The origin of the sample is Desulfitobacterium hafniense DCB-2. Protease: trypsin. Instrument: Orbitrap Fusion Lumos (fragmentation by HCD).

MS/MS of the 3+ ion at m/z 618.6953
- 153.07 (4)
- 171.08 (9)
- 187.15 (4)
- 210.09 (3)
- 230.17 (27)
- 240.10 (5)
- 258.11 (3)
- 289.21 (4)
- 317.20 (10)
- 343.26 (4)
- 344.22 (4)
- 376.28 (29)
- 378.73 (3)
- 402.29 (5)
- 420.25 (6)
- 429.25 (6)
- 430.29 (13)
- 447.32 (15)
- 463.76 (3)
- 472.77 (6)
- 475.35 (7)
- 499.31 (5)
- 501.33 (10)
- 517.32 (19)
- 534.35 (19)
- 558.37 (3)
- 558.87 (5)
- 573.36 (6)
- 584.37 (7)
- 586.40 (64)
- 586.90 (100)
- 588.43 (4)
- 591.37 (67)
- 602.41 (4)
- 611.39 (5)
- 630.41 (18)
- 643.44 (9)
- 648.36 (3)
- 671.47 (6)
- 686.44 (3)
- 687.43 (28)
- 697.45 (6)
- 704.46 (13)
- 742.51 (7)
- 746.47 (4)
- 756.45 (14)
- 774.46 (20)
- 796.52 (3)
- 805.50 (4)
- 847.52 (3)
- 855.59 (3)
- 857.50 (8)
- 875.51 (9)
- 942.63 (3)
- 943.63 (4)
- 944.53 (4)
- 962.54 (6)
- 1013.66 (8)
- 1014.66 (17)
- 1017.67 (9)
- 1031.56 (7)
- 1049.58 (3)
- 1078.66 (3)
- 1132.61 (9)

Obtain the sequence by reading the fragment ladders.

The precursor has m/z 618.6953 and charge 3+, which gives a neutral mass of 1853.064 Da.

For the y series, read from the C-terminus and start from water plus a proton (19.018):
y1 376.28: +357.26 = K(+229.16)
y2 447.32: +71.04 = A
y3 534.35: +87.03 = S
y4 591.37: +57.02 = G
y5 704.46: +113.09 = L/I
y6 805.50: +101.04 = T
How far from the last y ion to MH+? 1048.57 = a gap of unknown composition

b ions read from the N-terminal end; the starting point is a proton (1.007):
b1 343.26: +342.25 = L/I with the terminal +229.16
b2 430.29: +87.03 = S
b3 517.32: +87.03 = S
b4 630.41: +113.09 = L/I
b5 687.43: +57.02 = G
b6 774.46: +87.03 = S
b7 875.51: +101.05 = T
b8 962.54: +87.03 = S
b9 1049.58: +87.04 = S

matched_peptide = (+229.16)-LSSLGSTSSTLGSAK(+229.16); calculated_mass = 1853.051 Da. Note that the steps do not separate L from I.

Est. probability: 99%
Explained peaks: y1 = 376.28 | y2 = 447.32 | y3 = 534.35 | y4 = 591.37 | y5 = 704.46 | y6 = 805.50 | b1 = 343.26 | b2 = 430.29 | b3 = 517.32 | b4 = 630.41 | b5 = 687.43 | b6 = 774.46 | b7 = 875.51 | b8 = 962.54 | b9 = 1049.58 | y4-H2O = 573.36 | y5-H2O = 686.44 | y5-NH3^2 = 344.22 | b3-H2O = 499.31 | b6-H2O = 756.45 | b7-H2O = 857.50 | b8-H2O = 944.53 | b9-H2O = 1031.56 | b10-H2O = 1132.61 | a2 = 402.29 | a4 = 602.41 | a6 = 746.47 | a7 = 847.52 | cleaved tag = 230.17